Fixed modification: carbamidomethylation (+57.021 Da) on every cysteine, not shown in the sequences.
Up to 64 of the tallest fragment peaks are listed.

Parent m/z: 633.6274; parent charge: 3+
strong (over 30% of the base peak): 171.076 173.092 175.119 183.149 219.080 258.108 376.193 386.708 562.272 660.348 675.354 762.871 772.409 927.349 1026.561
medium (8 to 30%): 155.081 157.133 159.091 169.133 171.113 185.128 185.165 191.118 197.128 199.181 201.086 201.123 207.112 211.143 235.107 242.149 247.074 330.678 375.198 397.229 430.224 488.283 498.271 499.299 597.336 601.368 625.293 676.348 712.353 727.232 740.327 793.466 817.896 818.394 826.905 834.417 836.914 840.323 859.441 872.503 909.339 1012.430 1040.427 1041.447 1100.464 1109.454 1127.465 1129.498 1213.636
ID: DMQTNDLSLSPLWSNR + a sodium ion in place of a proton (+21.982 Da) (site open)
P(correct): 0.90
Other candidates: none found
Taxon: Ruegeria pomeroyi
Fragment ions: 159.091 Imm-W, 175.119 y1, 183.149 internal PL-28, 201.123 internal LS, 211.143 internal PL, 219.080 a2, 247.074 b2, 376.193 y3, 386.708 y6^2, 430.224 y7^2, 562.272 y4, 675.354 y5, 712.353 y12^2, 727.232 b6, 762.871 y13^2, 772.409 y6, 817.896 y14-18^2, 818.394 y14-17^2, 826.905 y14^2, 840.323 b7, 859.441 y7, 909.339 b8-18, 927.349 b8, 1012.430 a9, 1040.427 b9, 1109.454 b10-18, 1127.465 b10

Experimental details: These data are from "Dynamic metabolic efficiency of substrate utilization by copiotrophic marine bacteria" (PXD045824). Species in the dataset: Alteromonas macleodii and Ruegeria pomeroyi DSS-3. Sample details: strain: DSS-3; material: cells; medium: acetate. The proteins had been digested by trypsin. Mass spectrometer: Orbitrap Fusion.